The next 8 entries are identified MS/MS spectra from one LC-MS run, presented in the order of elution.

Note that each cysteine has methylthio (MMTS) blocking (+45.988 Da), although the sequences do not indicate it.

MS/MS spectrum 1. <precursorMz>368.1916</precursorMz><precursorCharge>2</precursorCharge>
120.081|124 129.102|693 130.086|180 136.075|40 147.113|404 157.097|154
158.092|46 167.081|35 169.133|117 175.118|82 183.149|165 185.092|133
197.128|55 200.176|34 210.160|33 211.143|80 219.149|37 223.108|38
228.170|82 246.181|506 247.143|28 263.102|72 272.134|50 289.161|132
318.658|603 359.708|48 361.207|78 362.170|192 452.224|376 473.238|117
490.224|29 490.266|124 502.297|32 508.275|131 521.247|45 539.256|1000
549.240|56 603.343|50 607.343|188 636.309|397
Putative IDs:
- VPSYGGR [0.99]
Formula: C32H50N10O10 | Bond coverage: 5 of 6 | Neutral mass: 734.369 Da
Fragment annotation: Imm-Y = 136.075 | internal PS-CO = 157.097 | y1-NH3 = 158.092 | internal PS-H2O = 167.081 | a2 = 169.133 | y1 = 175.118 | internal PS = 185.092 | b2 = 197.128 | y3-NH3 = 272.134 | y3 = 289.161 | y6++ = 318.658 | y4 = 452.224 | y5-H2O = 521.247 | y5 = 539.256 | y6 = 636.309

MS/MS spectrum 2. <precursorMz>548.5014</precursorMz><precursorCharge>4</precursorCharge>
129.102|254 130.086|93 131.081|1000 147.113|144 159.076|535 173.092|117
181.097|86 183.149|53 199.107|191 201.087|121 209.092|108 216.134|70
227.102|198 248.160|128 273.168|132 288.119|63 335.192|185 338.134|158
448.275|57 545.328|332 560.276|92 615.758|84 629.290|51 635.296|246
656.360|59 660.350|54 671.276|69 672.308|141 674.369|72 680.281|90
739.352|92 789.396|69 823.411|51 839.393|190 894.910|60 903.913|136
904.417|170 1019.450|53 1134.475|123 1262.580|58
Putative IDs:
- SAEPEAESKKDDDDEPLSTK [0.99]
Formula: C89H143N23O41 | Bond coverage: 16 of 19 | Neutral mass: 2189.976 Da
Fragment annotation: y1-H2O = 129.102 | y1-NH3 = 130.086 | a2 = 131.081 | y1 = 147.113 | b2 = 159.076 | internal AE-CO = 173.092 | internal EP-CO = 199.107 | internal AE = 201.087 | internal EP-H2O = 209.092 | internal SK = 216.134 | internal EP = 227.102 | y2 = 248.160 | y5++ = 273.168 | b3 = 288.119 | y3 = 335.192 | y4 = 448.275 | y5 = 545.328 | y17+++ = 635.296 | y6-H2O = 656.360 | y6 = 674.369 | y13++ = 739.352 | y7 = 789.396 | y15++ = 839.393 | y16-H2O++ = 894.910 | y16++ = 903.913 | y8 = 904.417 | y9 = 1019.450 | y10 = 1134.475 | y11 = 1262.580

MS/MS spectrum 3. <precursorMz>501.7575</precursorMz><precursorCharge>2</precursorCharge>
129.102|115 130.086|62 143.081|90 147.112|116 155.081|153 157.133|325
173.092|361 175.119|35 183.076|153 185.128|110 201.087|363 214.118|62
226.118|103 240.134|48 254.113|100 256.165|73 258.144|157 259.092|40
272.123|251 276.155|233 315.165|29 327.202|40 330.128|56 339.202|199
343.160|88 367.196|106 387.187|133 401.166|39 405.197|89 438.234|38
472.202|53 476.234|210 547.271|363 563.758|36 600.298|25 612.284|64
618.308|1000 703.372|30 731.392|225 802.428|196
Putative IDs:
- EAAIAAAEEK [0.99]
Formula: C42H71N11O17 | Bond coverage: 8 of 9 | Neutral mass: 1001.500 Da
Fragment annotation: y1-H2O = 129.102 | y1-NH3 = 130.086 | internal AA = 143.081 | y1 = 147.112 | internal AI-CO = 157.133 | a2 = 173.092 | b2-H2O = 183.076 | internal AI = 185.128 | b2 = 201.087 | internal AAA = 214.118 | b3-H2O = 254.113 | internal AAI = 256.165 | y2-H2O = 258.144 | internal EE = 259.092 | b3 = 272.123 | y2 = 276.155 | internal AAIA = 327.202 | internal AEE = 330.128 | internal AAAE = 343.160 | b4-H2O = 367.196 | y3-H2O = 387.187 | internal AAEE = 401.166 | y3 = 405.197 | b5-H2O = 438.234 | y4 = 476.234 | y5 = 547.271 | y6-H2O = 600.298 | y6 = 618.308 | y7 = 731.392 | y8 = 802.428

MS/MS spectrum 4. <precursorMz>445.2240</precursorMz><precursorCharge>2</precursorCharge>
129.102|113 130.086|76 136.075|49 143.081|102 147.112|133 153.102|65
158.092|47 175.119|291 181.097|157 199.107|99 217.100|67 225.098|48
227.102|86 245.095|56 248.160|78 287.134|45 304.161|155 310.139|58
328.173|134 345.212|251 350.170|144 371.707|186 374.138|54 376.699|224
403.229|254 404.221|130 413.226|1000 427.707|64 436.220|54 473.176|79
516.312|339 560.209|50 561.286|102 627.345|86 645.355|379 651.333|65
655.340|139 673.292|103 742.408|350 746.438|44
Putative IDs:
- M[+15.9949]PEIVER [0.99]
Formula: C37H64N10O13S | Bond coverage: 6 of 6 | Neutral mass: 888.433 Da
Fragment annotation: y1-NH3 = 158.092 | y1 = 175.119 | b2-CH4SO = 181.097 | a2 = 217.100 | b2 = 245.095 | y2-NH3 = 287.134 | y2 = 304.161 | b3-CH4SO = 310.139 | y6++ = 371.707 | b3 = 374.138 | y3 = 403.229 | parent-CH4SO++ = 413.226 | parent-H2O++ = 436.220 | y4 = 516.312 | y5-H2O = 627.345 | y5 = 645.355 | b6-CH4SO = 651.333 | y6 = 742.408

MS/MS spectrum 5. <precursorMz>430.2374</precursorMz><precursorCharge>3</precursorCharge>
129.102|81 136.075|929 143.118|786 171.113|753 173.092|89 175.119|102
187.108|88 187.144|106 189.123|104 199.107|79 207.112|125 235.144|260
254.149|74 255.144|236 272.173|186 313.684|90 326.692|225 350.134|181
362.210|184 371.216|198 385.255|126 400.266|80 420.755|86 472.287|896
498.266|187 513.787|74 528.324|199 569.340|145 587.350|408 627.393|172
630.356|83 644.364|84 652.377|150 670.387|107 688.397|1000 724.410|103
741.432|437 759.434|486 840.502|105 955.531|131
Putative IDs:
- VYADVNVQRPK [0.99]
Formula: C57H93N17O17 | Bond coverage: 7 of 10 | Neutral mass: 1287.690 Da
Fragment annotation: y1-H2O = 129.102 | Imm-Y = 136.075 | a2 = 235.144 | internal YAD = 350.134 | y3 = 400.266 | y7++ = 420.755 | y9++ = 513.787 | y4 = 528.324 | y5 = 627.393 | y6-NH3 = 724.410 | y6 = 741.432 | y7 = 840.502 | y8 = 955.531

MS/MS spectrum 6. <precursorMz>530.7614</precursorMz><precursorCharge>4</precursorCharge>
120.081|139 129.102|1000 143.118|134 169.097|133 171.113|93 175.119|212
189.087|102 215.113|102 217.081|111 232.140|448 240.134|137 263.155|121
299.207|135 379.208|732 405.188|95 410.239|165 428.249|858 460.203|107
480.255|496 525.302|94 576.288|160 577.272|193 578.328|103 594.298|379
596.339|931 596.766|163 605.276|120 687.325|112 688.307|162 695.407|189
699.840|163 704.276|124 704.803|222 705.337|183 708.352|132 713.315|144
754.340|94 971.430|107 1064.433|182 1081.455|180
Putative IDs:
- KAVEPAVSEKDEDQNTFGR [0.99]
Formula: C89H142N26O34 | Bond coverage: 13 of 18 | Neutral mass: 2119.016 Da
Fragment annotation: Imm-F = 120.081 | internal AV-CO = 143.118 | internal PA = 169.097 | internal AV = 171.113 | y1 = 175.119 | internal SE-CO = 189.087 | y2-NH3 = 215.113 | internal SE = 217.081 | y2 = 232.140 | b5++ = 263.155 | b3 = 299.207 | y3 = 379.208 | b4-H2O = 410.239 | b4 = 428.249 | internal SEKD = 460.203 | y4 = 480.255 | b5 = 525.302 | y5-H2O = 576.288 | y5-NH3 = 577.272 | b6-H2O = 578.328 | y5 = 594.298 | b6 = 596.339 | y10-NH3++ = 596.766 | y10++ = 605.276 | b7 = 695.407 | b13++ = 699.840 | y12-NH3++ = 704.803 | y6-NH3 = 705.337 | y12++ = 713.315 | y13-NH3++ = 754.340 | y9-NH3 = 1064.433 | y9 = 1081.455

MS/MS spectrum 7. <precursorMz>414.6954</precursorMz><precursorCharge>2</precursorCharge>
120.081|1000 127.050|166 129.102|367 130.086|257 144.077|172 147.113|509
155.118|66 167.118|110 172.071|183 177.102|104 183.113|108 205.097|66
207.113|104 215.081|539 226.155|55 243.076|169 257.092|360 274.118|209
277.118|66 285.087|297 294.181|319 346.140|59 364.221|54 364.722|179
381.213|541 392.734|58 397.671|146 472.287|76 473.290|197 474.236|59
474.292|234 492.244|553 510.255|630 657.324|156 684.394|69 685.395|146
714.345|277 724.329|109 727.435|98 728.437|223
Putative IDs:
- NGFESFK [0.99]
Formula: C38H53N9O12 | Bond coverage: 6 of 6 | Neutral mass: 827.376 Da
Fragment annotation: Imm-F = 120.081 | y1-H2O = 129.102 | y1-NH3 = 130.086 | a2 = 144.077 | y1 = 147.113 | b2 = 172.071 | internal GF-CO = 177.102 | internal GF = 205.097 | internal FE = 277.118 | y2 = 294.181 | y3 = 381.213 | y4-H2O = 492.244 | y4 = 510.255 | y5 = 657.324 | y6 = 714.345

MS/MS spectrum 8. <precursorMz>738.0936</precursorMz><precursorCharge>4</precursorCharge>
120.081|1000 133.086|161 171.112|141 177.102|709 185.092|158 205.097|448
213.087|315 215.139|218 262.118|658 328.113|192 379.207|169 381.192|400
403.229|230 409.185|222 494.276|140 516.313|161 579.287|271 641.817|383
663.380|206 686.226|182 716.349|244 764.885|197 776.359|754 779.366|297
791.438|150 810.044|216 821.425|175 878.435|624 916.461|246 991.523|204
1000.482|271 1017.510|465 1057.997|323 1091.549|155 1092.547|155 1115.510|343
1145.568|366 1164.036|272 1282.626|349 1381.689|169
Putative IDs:
- GFGFITPDDGGEDLFVHQTSIHAEGFR [0.90]
Formula: C133H189N35O42 | Bond coverage: 18 of 26 | Neutral mass: 2948.345 Da
Fragment annotation: Imm-F = 120.081 | a2 = 177.102 | internal PD-CO = 185.092 | b2 = 205.097 | internal PD = 213.087 | internal IT = 215.139 | b3 = 262.118 | internal PDD = 328.113 | y3 = 379.207 | a4 = 381.192 | b4 = 409.185 | y5 = 579.287 | y11++ = 641.817 | y6 = 716.349 | y13++ = 764.885 | y21+++ = 776.359 | y22+++ = 810.044 | y14++ = 821.425 | y8 = 916.461 | y18++ = 1000.482 | y9 = 1017.510 | y19++ = 1057.997 | y20++ = 1115.510 | y10 = 1145.568 | y21++ = 1164.036 | y11 = 1282.626 | y12 = 1381.689
Apparently also in the isolation window: LGEHNIDVLEGNEQFINAAK, charge 3, m/z 737.70; its peaks: b2 = 171.112 | y4 = 403.229 | y5 = 516.313 | y6 = 663.380 | b7 = 779.366 | y7 = 791.438 | b8 = 878.435 | b9 = 991.523 | y10 = 1091.549

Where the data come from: The sample was prepared from Marchantia polymorpha. Proteins were cut into peptides with trypsin. Recorded with HCD fragmentation (instrument: Orbitrap Exploris 480).